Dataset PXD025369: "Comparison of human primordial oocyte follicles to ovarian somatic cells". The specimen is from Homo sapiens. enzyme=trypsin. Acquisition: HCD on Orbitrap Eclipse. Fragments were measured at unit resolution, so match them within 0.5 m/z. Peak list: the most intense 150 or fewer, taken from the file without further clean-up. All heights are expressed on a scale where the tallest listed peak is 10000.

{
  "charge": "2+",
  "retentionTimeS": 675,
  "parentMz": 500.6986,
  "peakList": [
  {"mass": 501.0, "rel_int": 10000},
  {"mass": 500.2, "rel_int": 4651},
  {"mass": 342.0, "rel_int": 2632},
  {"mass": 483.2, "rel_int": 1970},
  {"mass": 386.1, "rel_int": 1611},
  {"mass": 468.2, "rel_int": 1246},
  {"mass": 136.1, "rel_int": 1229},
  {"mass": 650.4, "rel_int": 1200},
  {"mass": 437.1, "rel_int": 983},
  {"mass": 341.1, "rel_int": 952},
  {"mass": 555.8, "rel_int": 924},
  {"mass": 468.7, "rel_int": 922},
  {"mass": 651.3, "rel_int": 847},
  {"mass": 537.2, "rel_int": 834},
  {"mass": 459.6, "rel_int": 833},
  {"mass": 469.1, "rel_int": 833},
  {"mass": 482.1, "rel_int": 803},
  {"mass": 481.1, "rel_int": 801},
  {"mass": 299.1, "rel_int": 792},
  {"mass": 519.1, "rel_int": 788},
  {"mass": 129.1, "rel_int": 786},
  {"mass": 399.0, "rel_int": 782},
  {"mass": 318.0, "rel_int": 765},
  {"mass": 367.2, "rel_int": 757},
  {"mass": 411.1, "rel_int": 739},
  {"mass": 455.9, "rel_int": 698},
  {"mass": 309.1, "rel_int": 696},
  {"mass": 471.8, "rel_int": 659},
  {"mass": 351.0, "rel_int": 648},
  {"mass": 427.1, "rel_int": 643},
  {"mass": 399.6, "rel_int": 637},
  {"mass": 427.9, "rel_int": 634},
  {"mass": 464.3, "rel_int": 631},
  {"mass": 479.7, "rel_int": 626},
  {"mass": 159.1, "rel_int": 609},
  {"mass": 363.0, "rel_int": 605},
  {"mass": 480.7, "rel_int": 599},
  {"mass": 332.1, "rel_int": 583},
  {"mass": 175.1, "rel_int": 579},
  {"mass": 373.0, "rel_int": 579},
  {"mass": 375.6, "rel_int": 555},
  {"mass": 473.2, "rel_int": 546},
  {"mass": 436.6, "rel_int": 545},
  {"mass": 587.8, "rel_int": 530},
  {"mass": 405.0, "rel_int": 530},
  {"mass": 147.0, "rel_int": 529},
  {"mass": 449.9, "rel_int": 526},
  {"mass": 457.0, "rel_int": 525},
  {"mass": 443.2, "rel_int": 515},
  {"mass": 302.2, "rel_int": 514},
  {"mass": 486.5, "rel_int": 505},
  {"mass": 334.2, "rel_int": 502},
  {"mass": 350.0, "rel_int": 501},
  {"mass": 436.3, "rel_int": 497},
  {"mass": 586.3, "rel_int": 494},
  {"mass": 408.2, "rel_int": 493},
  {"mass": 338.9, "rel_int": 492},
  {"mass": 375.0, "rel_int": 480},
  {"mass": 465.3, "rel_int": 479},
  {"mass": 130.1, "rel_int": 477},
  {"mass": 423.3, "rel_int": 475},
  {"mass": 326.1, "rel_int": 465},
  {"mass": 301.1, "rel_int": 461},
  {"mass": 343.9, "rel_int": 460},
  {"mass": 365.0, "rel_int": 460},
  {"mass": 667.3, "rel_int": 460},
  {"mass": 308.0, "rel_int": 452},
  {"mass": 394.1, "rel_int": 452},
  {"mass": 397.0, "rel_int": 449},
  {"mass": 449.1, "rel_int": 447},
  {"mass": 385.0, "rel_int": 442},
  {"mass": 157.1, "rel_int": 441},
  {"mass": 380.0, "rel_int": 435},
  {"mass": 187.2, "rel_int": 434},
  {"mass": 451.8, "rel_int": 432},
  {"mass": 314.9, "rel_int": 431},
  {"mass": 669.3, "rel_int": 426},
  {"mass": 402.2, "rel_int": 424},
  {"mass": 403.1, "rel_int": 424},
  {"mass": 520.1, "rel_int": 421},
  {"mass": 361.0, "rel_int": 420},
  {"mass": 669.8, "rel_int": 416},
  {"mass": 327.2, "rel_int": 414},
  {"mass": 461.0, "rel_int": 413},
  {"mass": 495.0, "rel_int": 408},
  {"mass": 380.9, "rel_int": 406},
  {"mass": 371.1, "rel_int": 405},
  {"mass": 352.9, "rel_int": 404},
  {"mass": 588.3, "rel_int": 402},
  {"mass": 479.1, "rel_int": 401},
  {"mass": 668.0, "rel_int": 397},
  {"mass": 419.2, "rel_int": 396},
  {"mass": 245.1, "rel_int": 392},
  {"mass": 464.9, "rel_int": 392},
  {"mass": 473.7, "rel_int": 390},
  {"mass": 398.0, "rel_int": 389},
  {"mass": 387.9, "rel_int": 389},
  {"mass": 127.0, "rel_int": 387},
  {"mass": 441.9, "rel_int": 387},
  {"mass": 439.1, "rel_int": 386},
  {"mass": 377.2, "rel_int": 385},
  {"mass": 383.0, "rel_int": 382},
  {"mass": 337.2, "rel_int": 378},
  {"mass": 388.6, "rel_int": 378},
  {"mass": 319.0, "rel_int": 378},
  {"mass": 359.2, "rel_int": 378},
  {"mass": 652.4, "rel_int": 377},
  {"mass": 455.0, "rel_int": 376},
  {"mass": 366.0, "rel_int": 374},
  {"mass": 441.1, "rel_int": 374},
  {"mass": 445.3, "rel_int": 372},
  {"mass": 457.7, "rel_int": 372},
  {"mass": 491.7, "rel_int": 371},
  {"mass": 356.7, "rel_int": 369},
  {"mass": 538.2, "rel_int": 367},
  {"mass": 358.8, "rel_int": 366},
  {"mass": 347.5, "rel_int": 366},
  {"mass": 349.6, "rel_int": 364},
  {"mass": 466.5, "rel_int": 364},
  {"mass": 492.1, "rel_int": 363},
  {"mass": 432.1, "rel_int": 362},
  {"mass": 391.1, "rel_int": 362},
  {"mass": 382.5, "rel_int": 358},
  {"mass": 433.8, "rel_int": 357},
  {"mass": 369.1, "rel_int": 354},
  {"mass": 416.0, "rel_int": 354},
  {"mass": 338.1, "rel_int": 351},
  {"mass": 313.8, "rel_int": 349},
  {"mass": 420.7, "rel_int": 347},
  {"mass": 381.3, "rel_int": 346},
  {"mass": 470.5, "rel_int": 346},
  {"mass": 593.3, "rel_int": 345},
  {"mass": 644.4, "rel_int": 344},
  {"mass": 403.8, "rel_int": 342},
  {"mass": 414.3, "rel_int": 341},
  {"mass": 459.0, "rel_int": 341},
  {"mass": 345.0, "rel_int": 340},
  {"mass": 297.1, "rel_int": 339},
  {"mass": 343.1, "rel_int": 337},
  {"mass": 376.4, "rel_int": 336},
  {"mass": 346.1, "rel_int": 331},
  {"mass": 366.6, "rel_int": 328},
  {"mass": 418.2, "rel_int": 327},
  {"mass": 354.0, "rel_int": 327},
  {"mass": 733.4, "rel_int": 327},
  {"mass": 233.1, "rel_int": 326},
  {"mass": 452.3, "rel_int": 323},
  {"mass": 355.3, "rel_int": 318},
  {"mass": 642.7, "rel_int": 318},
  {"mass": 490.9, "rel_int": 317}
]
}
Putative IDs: {"DAM[Oxidation]M[Oxidation]AMNGK": 0.65, "DAM[Oxidation]MAM[Oxidation]NGK": 0.20}
Same sequence; the site is what is uncertain.
Species: Homo sapiens
Peak labels (best match): 147.0 is y1+; 159.1 is a2+; 187.2 is b2+; 334.2 is b3+; 481.1 is b4+; 491.7 is prec-H2O++; 667.3 is y6+